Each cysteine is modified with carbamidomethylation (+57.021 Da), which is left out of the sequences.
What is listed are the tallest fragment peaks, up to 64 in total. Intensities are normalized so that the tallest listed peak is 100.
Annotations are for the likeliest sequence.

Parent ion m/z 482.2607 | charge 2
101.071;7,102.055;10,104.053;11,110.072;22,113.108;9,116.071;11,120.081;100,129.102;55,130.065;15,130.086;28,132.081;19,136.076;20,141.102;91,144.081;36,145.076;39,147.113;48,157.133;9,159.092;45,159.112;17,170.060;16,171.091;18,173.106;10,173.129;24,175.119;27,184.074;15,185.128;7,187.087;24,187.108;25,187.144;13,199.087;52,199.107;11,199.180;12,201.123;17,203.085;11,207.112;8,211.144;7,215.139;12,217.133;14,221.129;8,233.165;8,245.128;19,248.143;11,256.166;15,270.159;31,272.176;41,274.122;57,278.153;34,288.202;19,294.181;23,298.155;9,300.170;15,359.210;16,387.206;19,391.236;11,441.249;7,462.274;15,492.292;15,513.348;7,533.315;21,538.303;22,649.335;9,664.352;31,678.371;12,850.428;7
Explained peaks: 104.053 imm. M, 129.102 y1-H2O, 130.086 y1-NH3, 147.113 y1, 159.092 imm. W, 256.166 internal AAL, 272.176 a2, 274.122 internal MAA, 278.153 y2, 300.170 b2, 387.206 internal MAAL, 391.236 y3, 462.274 y4, 533.315 y5, 664.352 y6, 850.428 y7
Proposed sequence: LWMAALMK (high, 99%)
PTMs: none; Elemental formula: C45H74N10O9S2; Precursor error: -1.4 ppm; Matched intensity: 32%; Bonds covered: 7 of 7; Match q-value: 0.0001; Species: Neurospora crassa; Order not shown by the fragments: none

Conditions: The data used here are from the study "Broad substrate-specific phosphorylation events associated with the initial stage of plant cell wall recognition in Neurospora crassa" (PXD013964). The analysed material came from Neurospora crassa. Conditions of this sample: strain: FGSC 2489; genotype: wild type; medium: Vogel's salts, pre-grown on 2% sucrose; treatment: glucomannodextrins; dose: 2 mM; time: 2 minute. Digestion: trypsin. Measured on Q Exactive.